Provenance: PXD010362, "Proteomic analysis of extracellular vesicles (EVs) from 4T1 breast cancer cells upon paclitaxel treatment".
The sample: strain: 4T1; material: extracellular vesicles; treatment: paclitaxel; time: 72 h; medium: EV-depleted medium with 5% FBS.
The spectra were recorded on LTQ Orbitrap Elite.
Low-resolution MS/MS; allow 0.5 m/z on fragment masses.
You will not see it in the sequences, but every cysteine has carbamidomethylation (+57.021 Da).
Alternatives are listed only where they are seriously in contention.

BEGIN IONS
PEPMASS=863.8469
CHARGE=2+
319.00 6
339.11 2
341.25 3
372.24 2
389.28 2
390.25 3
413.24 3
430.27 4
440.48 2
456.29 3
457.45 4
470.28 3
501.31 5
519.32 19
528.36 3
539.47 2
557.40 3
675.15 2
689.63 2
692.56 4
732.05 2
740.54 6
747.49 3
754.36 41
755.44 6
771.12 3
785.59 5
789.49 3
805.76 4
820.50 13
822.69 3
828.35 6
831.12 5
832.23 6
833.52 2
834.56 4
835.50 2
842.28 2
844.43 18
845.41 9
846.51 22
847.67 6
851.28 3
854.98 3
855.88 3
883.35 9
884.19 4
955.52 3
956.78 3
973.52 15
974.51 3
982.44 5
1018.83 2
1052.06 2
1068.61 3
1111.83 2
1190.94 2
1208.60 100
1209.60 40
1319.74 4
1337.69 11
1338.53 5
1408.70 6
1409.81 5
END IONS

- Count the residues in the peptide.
  16 residues in total.

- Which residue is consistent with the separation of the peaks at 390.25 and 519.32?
  Between the peaks lies a gap of 129.07, matching glutamate (E), for which the residue mass is 129.04.

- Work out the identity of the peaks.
  528.36 (y5); 754.36 (y7 +PE); 883.35 (y8 +E); 982.44 (y9 +V); 1208.60 (y11 +PE); 1337.69 (y12 +E); 1408.70 (y13 +A); 740.54 (y14 2+ +A); 820.50 (y15 2+ +C); 390.25 (b4); 519.32 (b5 +E); 844.43 (b8 +PEV); 973.52 (b9 +E); 372.24 (b4-H2O); 501.31 (b5-H2O); 955.52 (b9-H2O); 854.98 (precursor-H2O 2+); 755.44 (y7 M+1); 845.41 (b8 M+1); 884.19 (y8 M+1); 974.51 (b9 M+1); 1209.60 (y11 M+1); 1338.53 (y12 M+1); 1409.81 (y13 M+1)

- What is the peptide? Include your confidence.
  SCAAEPEVEPEAHEGD
Probability correct: 0.99

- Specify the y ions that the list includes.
  y5, y7, y8, y9, y11, y12, y13, y14 and y15.

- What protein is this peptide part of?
  Hepatoma-derived growth factor (Hdgf, P51859), residues 107 to 122.

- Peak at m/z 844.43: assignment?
  m/z: 844.43 | Ion: b8 | Description: the first 8 residues (SCAAEPEV), charge 1+

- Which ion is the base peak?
  You are looking at y11 at m/z 1208.60, which corresponds to the last 11 residues (PEVEPEAHEGD), charge 1+.